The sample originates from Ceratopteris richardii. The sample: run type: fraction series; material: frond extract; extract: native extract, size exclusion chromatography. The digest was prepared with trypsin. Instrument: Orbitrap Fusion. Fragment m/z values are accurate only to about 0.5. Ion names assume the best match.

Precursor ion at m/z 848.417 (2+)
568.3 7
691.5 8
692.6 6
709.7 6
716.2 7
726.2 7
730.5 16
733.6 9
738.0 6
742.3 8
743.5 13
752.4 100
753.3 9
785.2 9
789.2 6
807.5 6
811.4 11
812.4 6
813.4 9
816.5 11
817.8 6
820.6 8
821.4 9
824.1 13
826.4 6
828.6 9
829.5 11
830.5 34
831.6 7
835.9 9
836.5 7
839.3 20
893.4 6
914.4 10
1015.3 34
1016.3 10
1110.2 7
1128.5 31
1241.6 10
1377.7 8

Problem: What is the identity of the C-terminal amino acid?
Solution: That is lysine (K).

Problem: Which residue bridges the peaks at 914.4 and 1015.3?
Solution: For a gap of 100.9, the match is threonine (T), with residue mass 101.0.

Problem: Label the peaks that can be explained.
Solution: b5 (568.3); y13-H2O++ (733.6); y13++ (742.3); y7 (785.2); p-H2O++ (839.3); b8-H2O (893.4); y8 (914.4); y9 (1015.3); y9 iso1 (1016.3); y10 (1128.5); y11 (1241.6); b12 (1377.7)

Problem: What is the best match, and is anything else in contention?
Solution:
#1 VLNQLLTEM(ox)DGM(ox)TAK: 0.99

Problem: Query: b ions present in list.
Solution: b5 and b12.

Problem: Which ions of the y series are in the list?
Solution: y7, y8, y9, y10, y11 and y13.

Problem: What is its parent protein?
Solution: Uncharacterized protein (KP509_14G014100, A0A8T2TAF8), residues 608 to 622; the same sequence is also encoded elsewhere (other genes: 1).